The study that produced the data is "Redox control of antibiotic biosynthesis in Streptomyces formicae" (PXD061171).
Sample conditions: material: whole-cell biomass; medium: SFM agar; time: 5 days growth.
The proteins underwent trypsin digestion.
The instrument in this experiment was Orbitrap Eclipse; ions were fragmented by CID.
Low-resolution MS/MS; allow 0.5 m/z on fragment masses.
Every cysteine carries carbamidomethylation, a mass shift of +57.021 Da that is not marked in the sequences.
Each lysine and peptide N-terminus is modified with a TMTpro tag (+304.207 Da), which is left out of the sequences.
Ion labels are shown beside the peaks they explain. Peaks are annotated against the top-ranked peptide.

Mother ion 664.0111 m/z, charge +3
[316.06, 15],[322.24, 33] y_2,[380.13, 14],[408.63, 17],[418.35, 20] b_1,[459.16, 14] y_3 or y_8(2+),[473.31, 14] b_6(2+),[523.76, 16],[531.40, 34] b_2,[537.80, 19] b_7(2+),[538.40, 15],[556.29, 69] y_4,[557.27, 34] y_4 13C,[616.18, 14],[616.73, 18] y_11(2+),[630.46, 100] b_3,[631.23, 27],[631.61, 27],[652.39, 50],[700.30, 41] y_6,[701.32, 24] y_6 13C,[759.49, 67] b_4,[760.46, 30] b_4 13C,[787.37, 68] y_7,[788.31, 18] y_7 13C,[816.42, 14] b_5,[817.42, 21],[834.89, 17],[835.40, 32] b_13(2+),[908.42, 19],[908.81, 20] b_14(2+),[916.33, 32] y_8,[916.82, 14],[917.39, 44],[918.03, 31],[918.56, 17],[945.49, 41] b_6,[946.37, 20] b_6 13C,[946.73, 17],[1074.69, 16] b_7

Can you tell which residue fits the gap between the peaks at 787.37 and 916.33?
It works out to 128.96, which fits glutamate (E) (residue mass 129.04).

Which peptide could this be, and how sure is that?
- LLVEGEEESGSPHFR: high, 99%

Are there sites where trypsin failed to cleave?
No missed cleavages.